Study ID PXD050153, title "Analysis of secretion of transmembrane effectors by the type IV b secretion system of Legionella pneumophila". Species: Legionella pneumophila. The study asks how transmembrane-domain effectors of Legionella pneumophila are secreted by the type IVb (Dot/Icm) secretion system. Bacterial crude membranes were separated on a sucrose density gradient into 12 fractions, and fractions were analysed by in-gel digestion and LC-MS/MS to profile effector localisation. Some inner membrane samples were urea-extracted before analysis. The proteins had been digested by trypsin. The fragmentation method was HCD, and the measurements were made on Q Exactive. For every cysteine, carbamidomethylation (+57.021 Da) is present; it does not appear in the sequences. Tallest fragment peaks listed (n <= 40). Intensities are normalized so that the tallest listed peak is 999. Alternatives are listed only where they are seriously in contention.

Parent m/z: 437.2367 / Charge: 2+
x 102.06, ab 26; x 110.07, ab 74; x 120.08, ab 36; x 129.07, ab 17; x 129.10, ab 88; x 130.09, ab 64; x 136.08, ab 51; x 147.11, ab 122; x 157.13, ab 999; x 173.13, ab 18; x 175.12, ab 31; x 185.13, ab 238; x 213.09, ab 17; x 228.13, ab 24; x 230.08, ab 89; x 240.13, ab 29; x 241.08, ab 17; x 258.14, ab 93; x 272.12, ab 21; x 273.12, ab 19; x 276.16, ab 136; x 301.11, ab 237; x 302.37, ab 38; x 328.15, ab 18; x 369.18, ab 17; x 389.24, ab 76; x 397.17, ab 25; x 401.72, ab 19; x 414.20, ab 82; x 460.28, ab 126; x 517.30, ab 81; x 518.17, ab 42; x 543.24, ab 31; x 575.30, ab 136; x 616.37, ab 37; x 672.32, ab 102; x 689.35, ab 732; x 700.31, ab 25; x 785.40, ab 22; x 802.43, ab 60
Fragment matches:
y1	147.11
y2	276.16
y3	389.24
y4	460.28
y5	575.30
y6	689.35
y7	802.43
y7++	401.72
b2	185.13
b4	414.20
y1-H2O	129.10
y1-NH3	130.09
y2-H2O	258.14
y6-NH3	672.32
y7-NH3	785.40
b4-NH3	397.17
a2	157.13
LN internal	228.13
ND internal	230.08
NDA internal	301.11
imm(E)	102.06
Best candidate: ALNDAIEK
Conf.: confident, 99%
Elemental formula: C37H64N10O14
Precursor error: -1.7 ppm
Share of listed intensity explained: 85%
Protein match: Dot/Icm secretion system protein IcmQ (icmQ, A0A2S6F5U3)
Species: Legionella pneumophila